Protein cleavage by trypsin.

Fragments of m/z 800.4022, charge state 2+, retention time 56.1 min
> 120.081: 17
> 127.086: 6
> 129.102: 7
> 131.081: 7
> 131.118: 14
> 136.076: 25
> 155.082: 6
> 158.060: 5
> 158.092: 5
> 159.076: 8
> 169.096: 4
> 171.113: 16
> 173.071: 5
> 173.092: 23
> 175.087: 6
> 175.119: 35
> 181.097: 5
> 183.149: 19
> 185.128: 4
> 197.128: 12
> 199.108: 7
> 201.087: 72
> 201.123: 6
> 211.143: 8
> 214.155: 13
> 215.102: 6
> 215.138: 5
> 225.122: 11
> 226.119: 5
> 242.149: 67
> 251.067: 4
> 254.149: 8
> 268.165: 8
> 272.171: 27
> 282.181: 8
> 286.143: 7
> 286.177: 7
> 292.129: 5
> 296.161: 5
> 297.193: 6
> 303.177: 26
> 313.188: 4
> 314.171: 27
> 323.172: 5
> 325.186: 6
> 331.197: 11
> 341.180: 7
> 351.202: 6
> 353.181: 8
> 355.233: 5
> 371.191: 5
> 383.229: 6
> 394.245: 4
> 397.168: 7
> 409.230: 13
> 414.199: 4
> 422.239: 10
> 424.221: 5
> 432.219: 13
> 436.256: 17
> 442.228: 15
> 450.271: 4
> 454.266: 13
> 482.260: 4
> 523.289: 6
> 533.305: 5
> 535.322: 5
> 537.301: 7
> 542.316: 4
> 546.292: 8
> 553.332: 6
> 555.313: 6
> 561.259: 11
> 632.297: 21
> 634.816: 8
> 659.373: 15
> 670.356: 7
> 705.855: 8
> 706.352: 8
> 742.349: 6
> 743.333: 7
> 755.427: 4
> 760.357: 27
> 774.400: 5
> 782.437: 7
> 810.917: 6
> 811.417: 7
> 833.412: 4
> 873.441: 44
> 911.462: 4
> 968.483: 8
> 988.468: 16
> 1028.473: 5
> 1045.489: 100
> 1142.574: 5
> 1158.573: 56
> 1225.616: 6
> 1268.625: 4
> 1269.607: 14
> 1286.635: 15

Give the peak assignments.
ion	m/z
y1+	175.119
y2+	303.177
y3+	432.219
y4+	561.259
y5+	632.297
y6+	760.357
y7+	873.441
y8+	988.468
y9+	1045.489
y10+	1158.573
y11+	1286.635
b2+	201.087
b3+	314.171
b4+	442.228
b5+	555.313
y1-NH3+	158.092
y6-H2O+	742.349
y6-NH3+	743.333
y11-H2O+	1268.625
y11-NH3+	1269.607
y11-H2O++	634.816
b3-H2O+	296.161
b4-H2O+	424.221
b5-H2O+	537.301
a2+	173.092
a3+	286.177
internal LG	171.113
internal IQ-CO	214.155
internal IQ	242.149
internal IQA	313.188
internal EIQ-H2O	353.181
internal IQL	355.233
internal EIQ	371.191
internal QLGD	414.199

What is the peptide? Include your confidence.
AEIQLGDIQAEEQR (99%)

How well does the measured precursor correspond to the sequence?
Calculated m/z: 800.4023; error: -0.1 ppm.

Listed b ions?
b2, b3, b4 and b5.

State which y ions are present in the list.
y1, y2, y3, y4, y5, y6, y7, y8, y9, y10 and y11.

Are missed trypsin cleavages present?
Missed sites: 0.